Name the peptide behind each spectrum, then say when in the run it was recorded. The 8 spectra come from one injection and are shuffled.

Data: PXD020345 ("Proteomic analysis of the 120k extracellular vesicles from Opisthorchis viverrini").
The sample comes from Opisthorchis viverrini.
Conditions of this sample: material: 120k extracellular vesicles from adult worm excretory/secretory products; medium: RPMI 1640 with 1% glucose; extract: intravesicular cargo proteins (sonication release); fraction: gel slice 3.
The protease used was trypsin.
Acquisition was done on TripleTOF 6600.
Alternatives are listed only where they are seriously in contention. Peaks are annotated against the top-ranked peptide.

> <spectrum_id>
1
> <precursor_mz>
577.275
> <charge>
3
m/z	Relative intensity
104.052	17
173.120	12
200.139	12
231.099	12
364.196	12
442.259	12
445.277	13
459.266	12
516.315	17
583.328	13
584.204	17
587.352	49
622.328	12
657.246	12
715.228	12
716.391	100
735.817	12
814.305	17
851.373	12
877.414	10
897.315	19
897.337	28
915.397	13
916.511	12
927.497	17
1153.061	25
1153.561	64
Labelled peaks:
104.052	imm. M
445.277	y4
516.315	y5
587.352	y6
622.328	y12-H2O²⁺
716.391	y7
735.817	b14²⁺
814.305	b7
897.337	b8-H2O
916.511	y9
Possible peptides: {"DHTDDMVTVEAANAIK": "confident, 99%"}
RT: 23.5 min

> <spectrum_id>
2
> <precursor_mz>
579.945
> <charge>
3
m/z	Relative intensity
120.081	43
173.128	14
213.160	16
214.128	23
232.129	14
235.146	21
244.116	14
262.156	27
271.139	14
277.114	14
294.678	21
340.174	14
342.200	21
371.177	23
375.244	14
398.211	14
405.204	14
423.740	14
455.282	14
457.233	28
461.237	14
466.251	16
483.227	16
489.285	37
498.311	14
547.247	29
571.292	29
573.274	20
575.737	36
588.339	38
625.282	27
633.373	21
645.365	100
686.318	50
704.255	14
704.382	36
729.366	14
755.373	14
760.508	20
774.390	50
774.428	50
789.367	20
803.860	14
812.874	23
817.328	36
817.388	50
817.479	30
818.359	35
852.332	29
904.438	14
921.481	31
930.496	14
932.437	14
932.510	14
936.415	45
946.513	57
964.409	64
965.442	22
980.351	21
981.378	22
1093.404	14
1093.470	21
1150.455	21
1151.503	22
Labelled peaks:
120.081	imm. F
214.128	internal GR
262.156	y2
271.139	internal GVN
294.678	y5²⁺
375.244	y3
461.237	y8²⁺
489.285	y4
547.247	b9²⁺
575.737	b10²⁺
588.339	y5
625.282	b11²⁺
645.365	y6
686.318	b6
755.373	y13²⁺
774.428	y7
789.367	a7
803.860	y14-H2O²⁺
812.874	y14²⁺
817.328	b7
904.438	y8-NH3
921.481	y8
936.415	a8
964.409	b8
1093.470	b9
1150.455	b10
Possible peptides: {"LDGRDEMFEGVNLSR": "confident, 99%"}
RT: 25.4 min

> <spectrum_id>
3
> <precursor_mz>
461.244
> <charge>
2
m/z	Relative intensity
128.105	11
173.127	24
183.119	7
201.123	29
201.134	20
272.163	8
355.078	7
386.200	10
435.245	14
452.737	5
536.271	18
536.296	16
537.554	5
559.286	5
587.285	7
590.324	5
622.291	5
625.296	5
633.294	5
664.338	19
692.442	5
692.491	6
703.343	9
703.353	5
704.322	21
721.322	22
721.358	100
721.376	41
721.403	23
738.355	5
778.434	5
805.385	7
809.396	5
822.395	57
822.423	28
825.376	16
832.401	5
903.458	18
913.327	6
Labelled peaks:
173.127	a2
183.119	b2-H2O
201.123	b2
272.163	y2
386.200	b4
435.245	y3
452.737	p-NH3²⁺
536.271	y4
633.294	b6-NH3
664.338	y5
703.353	y6-H2O
704.322	y6-NH3
721.358	y6
805.385	y7-NH3
822.423	y7
Possible peptides: {"VTGQTYPR": "confident, 99%"}
RT: 11.4 min

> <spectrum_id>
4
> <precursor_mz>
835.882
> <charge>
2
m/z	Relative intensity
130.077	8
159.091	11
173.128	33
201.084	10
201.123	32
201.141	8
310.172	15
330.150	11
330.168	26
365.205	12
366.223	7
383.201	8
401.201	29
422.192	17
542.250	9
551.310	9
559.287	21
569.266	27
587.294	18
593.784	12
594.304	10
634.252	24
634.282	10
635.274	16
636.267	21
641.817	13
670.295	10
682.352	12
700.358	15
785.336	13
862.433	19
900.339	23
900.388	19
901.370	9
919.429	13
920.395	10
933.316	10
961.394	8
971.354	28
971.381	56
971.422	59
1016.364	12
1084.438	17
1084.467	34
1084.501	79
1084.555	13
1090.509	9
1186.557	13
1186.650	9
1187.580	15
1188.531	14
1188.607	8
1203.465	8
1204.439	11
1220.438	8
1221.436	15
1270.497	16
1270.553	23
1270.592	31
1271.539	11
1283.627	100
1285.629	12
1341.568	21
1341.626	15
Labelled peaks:
159.091	imm. W
173.128	a2
201.123	b2
310.172	y2
330.168	b3
383.201	b4-H2O
401.201	b4
559.287	a5
569.266	y5
587.294	b5
670.295	y6
682.352	b6-H2O
700.358	b6
785.336	y7
900.339	y8
971.381	y9
1084.467	y10
1084.501	b10-H2O
1270.553	y11
1271.539	y11 M+1
1341.568	y12
Possible peptides: {"SLEAWIADDTSGDYK": "confident, 99%"}
RT: 29.2 min

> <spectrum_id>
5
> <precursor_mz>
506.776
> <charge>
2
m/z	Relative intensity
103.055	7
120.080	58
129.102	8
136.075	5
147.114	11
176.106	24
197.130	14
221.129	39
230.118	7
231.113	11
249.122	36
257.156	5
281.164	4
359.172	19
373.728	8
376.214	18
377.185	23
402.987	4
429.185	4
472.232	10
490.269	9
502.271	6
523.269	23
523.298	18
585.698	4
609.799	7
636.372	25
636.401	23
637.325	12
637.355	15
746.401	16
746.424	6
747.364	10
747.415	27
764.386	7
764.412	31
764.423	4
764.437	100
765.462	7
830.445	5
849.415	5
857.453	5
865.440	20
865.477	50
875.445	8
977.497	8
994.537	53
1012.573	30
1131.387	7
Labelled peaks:
120.080	imm. F
129.102	y1-H2O
147.114	y1
221.129	a2
230.118	internal TQ
231.113	b2-H2O
249.122	b2
359.172	b3-H2O
376.214	y3
377.185	b3
490.269	b4
523.298	y4
636.372	y5
637.325	b5
746.424	y6-H2O
747.415	y6-NH3
764.437	y6
849.415	b7-NH3
865.477	y7
Possible peptides: {"FTQLFTQK": "confident, 99%"}
RT: 22.9 min

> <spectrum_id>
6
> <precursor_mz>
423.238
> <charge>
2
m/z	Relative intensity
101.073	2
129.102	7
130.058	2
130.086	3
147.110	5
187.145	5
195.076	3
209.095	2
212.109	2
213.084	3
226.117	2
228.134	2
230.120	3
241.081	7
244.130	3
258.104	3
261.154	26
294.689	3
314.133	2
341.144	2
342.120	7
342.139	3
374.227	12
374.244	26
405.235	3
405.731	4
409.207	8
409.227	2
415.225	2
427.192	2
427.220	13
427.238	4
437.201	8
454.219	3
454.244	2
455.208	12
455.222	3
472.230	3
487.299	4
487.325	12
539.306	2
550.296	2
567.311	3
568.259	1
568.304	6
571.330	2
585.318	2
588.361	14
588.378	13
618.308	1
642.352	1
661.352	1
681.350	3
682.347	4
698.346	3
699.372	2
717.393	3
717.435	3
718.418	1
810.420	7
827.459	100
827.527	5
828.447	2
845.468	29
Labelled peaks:
101.073	a1
129.102	y1-H2O
130.086	y1-NH3
147.110	y1
230.120	a2
241.081	b2-NH3
244.130	y2-NH3
258.104	b2
261.154	y2
294.689	y5²⁺
341.144	b3-H2O
342.139	b3-NH3
374.244	y3
454.219	b4-H2O
455.208	b4-NH3
472.230	b4
487.325	y4
567.311	b5-H2O
568.304	b5-NH3
571.330	y5-NH3
585.318	b5
588.378	y5
681.350	b6-H2O
682.347	b6-NH3
699.372	b6
717.435	y6
845.468	p
Possible peptides: {"QETIINK": "confident, 99%"}
RT: 13.4 min

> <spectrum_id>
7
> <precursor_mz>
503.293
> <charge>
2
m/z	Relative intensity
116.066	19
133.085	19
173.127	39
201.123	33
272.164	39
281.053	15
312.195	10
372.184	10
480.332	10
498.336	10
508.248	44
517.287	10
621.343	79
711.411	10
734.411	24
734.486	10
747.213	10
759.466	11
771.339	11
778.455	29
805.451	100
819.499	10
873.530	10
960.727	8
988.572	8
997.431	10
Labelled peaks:
173.127	a2
201.123	b2
272.164	b3
480.332	b5-H2O
498.336	b5
508.248	y4
621.343	y5
734.411	y6
805.451	y7
Possible peptides: {"SLAILFDAR": "confident, 99%"}
RT: 31.1 min

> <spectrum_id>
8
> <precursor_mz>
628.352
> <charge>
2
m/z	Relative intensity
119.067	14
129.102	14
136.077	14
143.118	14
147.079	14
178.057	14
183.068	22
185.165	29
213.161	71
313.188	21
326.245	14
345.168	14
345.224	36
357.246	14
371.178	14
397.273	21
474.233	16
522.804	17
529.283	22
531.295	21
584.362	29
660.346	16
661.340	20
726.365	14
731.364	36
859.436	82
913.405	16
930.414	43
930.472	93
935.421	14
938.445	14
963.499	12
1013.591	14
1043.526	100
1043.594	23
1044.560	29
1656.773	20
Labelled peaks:
185.165	a2
213.161	b2
313.188	internal IAQ
326.245	b3
345.224	y3
397.273	b4
531.295	y5
660.346	y6
731.364	y7
859.436	y8
913.405	y9-NH3
930.472	y9
1043.526	y10
Possible peptides: {"VLIAQAEADGIR": "confident, 99%"}
RT: 22.7 min